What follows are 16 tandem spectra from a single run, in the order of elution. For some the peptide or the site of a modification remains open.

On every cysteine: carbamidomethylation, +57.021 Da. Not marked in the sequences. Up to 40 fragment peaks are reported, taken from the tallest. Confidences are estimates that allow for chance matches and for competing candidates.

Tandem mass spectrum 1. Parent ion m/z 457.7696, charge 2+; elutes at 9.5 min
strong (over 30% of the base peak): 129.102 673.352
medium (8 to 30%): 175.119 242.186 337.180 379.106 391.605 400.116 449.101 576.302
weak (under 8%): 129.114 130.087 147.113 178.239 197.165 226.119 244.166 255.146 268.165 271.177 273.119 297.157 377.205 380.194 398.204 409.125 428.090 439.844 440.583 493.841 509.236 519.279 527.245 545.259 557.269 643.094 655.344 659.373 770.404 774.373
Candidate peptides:
1) LKPGAATEK: 0.85
Formula: C40H71N11O13
Cleavages seen: 5 of 8
Peak identities: y1-H2O at 129.10, y1-NH3 at 130.09, y1 at 147.11, PGA internal at 226.12, b2 at 242.19, PGAA internal at 297.16, y7^2 at 337.18, y3 at 377.21, PGAAT internal at 398.20, y5 at 519.28, PGAATE internal at 527.25, y6 at 576.30, y7-H2O at 655.34, y7 at 673.35

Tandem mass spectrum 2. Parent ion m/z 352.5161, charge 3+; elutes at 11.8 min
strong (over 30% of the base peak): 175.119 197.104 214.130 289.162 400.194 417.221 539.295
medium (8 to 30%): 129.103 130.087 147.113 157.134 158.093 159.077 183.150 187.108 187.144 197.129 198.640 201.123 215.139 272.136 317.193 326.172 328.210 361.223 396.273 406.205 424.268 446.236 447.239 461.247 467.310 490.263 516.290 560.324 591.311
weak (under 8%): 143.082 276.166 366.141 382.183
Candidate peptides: unassigned

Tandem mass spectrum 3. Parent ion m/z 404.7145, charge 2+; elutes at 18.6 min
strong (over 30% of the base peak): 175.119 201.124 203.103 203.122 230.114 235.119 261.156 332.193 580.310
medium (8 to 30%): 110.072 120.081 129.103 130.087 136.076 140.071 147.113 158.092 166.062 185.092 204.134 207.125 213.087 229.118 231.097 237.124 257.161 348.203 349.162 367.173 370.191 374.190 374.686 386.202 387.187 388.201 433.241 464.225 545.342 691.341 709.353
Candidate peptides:
1) VEFTAGGK: 0.99
Formula: C36H57N9O12
Cleavages seen: 7 of 7
Peak identities: immonium F at 120.08, y1-H2O at 129.10, y1-NH3 at 130.09, y1 at 147.11, a2 at 201.12, y2 at 204.13, b2 at 229.12, TAG internal at 230.11, y3 at 261.16, y4 at 332.19, y5 at 433.24, y6 at 580.31, y7-H2O at 691.34, y7 at 709.35

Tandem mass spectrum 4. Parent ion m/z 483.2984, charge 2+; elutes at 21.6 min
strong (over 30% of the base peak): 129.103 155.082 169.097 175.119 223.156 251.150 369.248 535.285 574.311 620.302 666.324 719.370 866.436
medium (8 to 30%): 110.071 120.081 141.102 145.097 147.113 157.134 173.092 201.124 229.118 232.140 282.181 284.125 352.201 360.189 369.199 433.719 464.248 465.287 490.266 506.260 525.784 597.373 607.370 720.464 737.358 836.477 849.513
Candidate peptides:
1) VELVRPPR: 0.40
Peak identities: y1 at 175.12, a2 at 201.12, b2 at 229.12, y3-NH3 at 352.20, y6^2 at 369.25, b5 at 597.37, y5-NH3 at 607.37, y6-NH3 at 720.46
Another precursor seems to contribute: ATEPALFVNHHGR, charge 3, m/z 483.59; its peaks: b2 at 173.09, y2 at 232.14, y3 at 369.20, y4 at 506.26, y5 at 620.30, y6 at 719.37, y7 at 866.44

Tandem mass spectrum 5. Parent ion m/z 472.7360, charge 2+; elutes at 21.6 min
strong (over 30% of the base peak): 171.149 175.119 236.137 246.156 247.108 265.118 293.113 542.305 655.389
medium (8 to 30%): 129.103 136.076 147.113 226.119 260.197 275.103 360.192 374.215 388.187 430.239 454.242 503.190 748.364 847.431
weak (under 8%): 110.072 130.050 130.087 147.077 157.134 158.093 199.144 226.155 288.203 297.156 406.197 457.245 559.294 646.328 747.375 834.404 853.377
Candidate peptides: unassigned

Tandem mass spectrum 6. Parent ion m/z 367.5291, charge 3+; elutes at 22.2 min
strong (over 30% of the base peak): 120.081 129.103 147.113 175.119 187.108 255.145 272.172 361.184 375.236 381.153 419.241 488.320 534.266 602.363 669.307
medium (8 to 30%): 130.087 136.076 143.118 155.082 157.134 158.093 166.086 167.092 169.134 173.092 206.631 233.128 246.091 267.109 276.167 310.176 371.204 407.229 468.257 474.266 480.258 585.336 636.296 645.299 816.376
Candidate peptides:
1) DVRPPEPYK: 0.90
Formula: C50H77N13O15
Cleavages seen: 5 of 8
Peak identities: y1-H2O at 129.10, y1-NH3 at 130.09, immonium Y at 136.08, y1 at 147.11, a2 at 187.11, y2 at 310.18, b3 at 371.20, y3 at 407.23, b4 at 468.26

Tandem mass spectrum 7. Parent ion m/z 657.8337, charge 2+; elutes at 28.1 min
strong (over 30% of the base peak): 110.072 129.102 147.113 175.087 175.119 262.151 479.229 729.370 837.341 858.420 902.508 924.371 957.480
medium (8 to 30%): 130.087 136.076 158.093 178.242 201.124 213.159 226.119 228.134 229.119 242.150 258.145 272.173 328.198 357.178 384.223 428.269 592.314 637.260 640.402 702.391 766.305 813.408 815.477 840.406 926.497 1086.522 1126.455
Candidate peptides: unknown

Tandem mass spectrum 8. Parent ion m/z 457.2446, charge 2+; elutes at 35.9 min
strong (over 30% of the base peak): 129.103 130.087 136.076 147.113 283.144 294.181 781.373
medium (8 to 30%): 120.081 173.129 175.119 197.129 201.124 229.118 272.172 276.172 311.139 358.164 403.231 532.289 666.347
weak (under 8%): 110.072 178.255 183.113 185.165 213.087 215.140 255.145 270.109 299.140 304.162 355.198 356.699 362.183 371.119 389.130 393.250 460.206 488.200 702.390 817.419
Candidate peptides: no confident match

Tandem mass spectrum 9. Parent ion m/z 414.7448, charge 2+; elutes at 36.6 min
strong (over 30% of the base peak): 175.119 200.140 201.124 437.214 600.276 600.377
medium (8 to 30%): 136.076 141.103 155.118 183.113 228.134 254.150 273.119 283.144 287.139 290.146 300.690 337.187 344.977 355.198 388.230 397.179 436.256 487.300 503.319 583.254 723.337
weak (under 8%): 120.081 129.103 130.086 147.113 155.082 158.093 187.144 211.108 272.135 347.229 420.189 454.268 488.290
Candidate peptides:
1) DIPGVTVK: 0.75
Peak identities: y1-H2O at 129.10, y1-NH3 at 130.09, y1 at 147.11, a2 at 201.12, b2-H2O at 211.11, PGV internal at 254.15, y6^2 at 300.69, y3 at 347.23, PGVT internal at 355.20, PGVTV internal at 454.27, y5 at 503.32, y6 at 600.38

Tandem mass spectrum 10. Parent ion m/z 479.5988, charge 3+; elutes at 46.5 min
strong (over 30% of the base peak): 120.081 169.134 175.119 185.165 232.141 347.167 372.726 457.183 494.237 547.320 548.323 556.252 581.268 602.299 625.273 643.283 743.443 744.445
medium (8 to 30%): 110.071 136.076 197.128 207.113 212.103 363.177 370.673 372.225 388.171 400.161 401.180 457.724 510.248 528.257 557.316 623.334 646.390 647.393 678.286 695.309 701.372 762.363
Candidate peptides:
1) MHLQLLVNGQQR: 0.80
Peak identities: immonium H at 110.07, y1 at 175.12, b4 at 510.25, y5 at 602.30, b5 at 623.33, y6 at 701.37
Another precursor seems to contribute: DFHGVSPNSFDGR, charge 3, m/z 478.89; its peaks: y2 at 232.14, y3 at 347.17, b3 at 400.16, b4 at 457.18, y4 at 494.24, b5 at 556.25, y5 at 581.27, b6 at 643.28, y6 at 695.31

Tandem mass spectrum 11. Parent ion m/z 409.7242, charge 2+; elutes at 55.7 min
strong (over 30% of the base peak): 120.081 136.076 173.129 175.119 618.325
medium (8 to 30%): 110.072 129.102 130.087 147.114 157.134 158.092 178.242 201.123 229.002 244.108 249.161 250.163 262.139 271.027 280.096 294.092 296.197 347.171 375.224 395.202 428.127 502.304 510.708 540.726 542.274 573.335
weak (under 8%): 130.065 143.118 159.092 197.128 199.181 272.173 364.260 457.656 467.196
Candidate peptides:
1) SLGWLDK: 0.60
Peak identities: y1-H2O at 129.10, y1-NH3 at 130.09, y1 at 147.11, immonium W at 159.09, a2 at 173.13, b2 at 201.12, y2 at 262.14, y3 at 375.22, y5 at 618.33

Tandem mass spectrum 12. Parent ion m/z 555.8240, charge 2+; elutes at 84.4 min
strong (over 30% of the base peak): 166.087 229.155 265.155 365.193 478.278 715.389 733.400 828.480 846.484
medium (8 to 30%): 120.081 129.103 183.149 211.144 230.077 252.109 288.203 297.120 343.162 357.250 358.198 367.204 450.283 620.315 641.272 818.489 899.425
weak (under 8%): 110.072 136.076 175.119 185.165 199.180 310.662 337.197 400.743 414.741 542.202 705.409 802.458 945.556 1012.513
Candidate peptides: unassigned

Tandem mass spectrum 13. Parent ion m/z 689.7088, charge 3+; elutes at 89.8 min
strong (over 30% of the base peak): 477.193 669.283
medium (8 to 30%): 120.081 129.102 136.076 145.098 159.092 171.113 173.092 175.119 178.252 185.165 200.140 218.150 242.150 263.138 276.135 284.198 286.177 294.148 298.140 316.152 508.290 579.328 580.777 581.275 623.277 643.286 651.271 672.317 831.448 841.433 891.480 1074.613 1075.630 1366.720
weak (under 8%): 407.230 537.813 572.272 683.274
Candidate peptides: no confident match

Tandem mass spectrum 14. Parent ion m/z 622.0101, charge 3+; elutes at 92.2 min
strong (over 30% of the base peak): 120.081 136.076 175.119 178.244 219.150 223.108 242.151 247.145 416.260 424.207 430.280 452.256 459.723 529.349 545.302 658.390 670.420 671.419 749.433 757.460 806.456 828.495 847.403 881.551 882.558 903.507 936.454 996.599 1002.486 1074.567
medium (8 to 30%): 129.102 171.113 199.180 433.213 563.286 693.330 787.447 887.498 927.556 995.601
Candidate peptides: unidentified
Several fragments fit a peptide of similar m/z: HQLENAATAVAVIEAAVR, charge 3, m/z 621.68; its peaks: y1 at 175.12, y4 at 416.26, y5 at 545.30, y6 at 658.39, b6 at 693.33, y7 at 757.46, y8 at 828.50, y9 at 927.56, b9 at 936.45

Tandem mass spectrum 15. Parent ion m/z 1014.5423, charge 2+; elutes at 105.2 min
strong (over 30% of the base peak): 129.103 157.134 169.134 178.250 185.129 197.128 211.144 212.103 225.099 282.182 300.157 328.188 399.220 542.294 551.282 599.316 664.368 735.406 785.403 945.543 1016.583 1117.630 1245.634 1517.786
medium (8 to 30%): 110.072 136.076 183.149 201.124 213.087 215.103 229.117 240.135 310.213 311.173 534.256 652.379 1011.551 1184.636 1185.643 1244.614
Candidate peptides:
1) AIESDSLTSIILWGPPGSGK: 0.90
Formula: C91H146N22O30
Cleavages seen: 4 of 19
Peak identities: y1-H2O at 129.10, a2 at 157.13, b2 at 185.13, y6 at 542.29, y7 at 599.32, y8 at 785.40
Another precursor seems to contribute: VDLALGNDITAPLAIQEFK, charge 2, m/z 1014.56; its peaks: b2 at 215.10, b3 at 328.19, y4 at 551.28, y5 at 664.37, y6 at 735.41, y8 at 945.54, y9 at 1016.58, y10 at 1117.63

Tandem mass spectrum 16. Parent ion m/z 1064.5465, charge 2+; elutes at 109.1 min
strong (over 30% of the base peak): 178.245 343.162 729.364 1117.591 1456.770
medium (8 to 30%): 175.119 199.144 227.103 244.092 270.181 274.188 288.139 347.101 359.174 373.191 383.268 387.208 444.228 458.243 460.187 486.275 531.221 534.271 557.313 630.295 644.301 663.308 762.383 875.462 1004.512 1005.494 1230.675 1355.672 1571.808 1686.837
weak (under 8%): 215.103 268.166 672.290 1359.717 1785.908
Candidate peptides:
1) NLQDGIQELAAGAGKQFDPR: 0.80
Peak identities: y1 at 175.12, y3 at 387.21, y4 at 534.27, y11 at 1117.59, y12 at 1230.68, y13 at 1359.72
Another precursor seems to contribute: VDQVDDPELLELVEMEVR, charge 2, m/z 1064.53; its peaks: y2 at 274.19, b6 at 672.29, y13 at 1571.81, y14 at 1686.84, y15 at 1785.91

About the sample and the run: The sample analysed here came from Moorella thermoacetica ATCC 39073. The proteins were cleaved with trypsin. The instrument in this experiment was Orbitrap Fusion Lumos; ions were fragmented by HCD.